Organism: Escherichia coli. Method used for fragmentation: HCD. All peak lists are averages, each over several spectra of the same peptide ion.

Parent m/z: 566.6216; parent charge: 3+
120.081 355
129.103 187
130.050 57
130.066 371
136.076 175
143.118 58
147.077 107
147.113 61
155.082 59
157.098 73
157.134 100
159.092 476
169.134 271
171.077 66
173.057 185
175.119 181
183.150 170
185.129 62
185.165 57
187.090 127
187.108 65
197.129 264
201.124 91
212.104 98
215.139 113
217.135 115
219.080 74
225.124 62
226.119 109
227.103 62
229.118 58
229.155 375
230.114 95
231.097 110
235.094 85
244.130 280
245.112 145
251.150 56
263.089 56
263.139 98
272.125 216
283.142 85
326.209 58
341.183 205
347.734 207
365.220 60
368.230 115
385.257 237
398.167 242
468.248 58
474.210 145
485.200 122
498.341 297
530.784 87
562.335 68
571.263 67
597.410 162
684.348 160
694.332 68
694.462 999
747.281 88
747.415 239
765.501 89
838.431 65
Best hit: MMSPNADWAPVLPIR
Certainty: 99%
Elemental formula: C76H120N20O20S2
Theoretical neutral mass: 1696.8429 Da
Cleavages seen: 8 of 14
Protein: Cell division protein FtsP (ftsP, P26648)
Position in protein: 119-133
Organism: Escherichia coli
Residues the ladder does not order: S3-D7, P13-I14
Matched peaks: 175.119: y1, 385.257: y3, 498.341: y4, 597.410: y5, 694.462: y6, 347.734: y6^2+, 765.501: y7, 263.089: b2, 747.281: b7, 368.230: y3-17, 235.094: a2, 283.142: internal-PNA, 398.167: internal-PNAD, 159.092: W immonium